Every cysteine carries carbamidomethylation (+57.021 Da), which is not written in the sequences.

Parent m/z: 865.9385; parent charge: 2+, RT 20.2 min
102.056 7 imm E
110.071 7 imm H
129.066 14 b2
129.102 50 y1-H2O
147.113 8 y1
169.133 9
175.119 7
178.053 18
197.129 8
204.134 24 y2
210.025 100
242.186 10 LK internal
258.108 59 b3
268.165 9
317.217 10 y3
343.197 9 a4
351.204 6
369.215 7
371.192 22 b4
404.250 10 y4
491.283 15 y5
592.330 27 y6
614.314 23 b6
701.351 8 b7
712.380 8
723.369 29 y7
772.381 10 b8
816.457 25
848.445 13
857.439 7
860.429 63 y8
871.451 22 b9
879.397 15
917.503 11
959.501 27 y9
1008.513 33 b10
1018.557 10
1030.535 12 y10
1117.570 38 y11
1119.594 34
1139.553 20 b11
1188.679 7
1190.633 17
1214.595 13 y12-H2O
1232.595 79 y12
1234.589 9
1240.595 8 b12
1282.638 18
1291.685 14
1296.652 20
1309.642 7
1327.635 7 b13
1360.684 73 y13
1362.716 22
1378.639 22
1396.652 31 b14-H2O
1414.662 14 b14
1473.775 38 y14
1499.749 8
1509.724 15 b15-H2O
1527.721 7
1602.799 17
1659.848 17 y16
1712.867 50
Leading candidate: AGELKDSAVHMTSSLGK (confidence 99%)
Elemental formula: C72H123N21O26S | Theoretical neutral mass: 1729.8669 Da | Error: -2.6 ppm | Intensity explained: 63% | Bond coverage: 16 of 16 | Species: Acanthamoeba castellanii

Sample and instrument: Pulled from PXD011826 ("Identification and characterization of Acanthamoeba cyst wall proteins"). Organism(s): Acanthamoeba castellanii str. Neff. Conditions of this sample: strain: Neff; material: purified mature cyst walls. Proteins were subjected to digestion with trypsin.